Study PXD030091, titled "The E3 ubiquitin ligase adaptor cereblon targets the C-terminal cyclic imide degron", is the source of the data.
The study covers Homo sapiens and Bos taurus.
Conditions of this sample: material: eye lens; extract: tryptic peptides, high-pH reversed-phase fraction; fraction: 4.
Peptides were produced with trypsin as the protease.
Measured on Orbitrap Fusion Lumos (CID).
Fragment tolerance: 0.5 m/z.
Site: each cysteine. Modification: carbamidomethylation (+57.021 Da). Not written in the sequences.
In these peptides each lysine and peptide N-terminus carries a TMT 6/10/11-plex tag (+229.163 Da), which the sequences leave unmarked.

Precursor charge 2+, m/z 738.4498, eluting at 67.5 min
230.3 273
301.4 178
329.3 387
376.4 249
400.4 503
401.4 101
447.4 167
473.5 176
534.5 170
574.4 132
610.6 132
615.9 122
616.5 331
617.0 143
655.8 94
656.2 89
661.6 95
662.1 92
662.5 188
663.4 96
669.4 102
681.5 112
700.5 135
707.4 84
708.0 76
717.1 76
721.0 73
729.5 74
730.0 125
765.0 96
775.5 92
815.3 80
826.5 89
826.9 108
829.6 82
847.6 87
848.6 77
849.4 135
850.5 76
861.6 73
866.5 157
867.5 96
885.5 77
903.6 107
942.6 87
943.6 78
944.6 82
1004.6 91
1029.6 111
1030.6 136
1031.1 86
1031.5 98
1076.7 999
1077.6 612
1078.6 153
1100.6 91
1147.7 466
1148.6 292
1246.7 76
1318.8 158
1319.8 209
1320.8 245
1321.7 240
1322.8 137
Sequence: VAPIQGFSAK (0.99)
Calculated mass: 1474.8913 Da | Error: -4.3 ppm | Explained intensity: 49% | From protein: Cytochrome c oxidase subunit 4 isoform 1, mitochondrial (COX4I1, P00423) | Taxon: Bos taurus | Measured neutral mass: 1474.885 Da | Residues whose order the peaks leave open: P3-I4, Q5-G6
Matched peaks: 301.4 (a1), 329.3 (b1), 376.4 (y1), 400.4 (b2), 401.4 (b2 isotope), 447.4 (y2), 534.5 (y3), 574.4 (y9++), 610.6 (b4), 681.5 (y4), 729.5 (prec-H2O++), 866.5 (y6), 867.5 (y6 isotope), 942.6 (b7), 1029.6 (b8), 1076.7 (y8), 1077.6 (y8 isotope), 1100.6 (b9), 1147.7 (y9), 1148.6 (y9 isotope)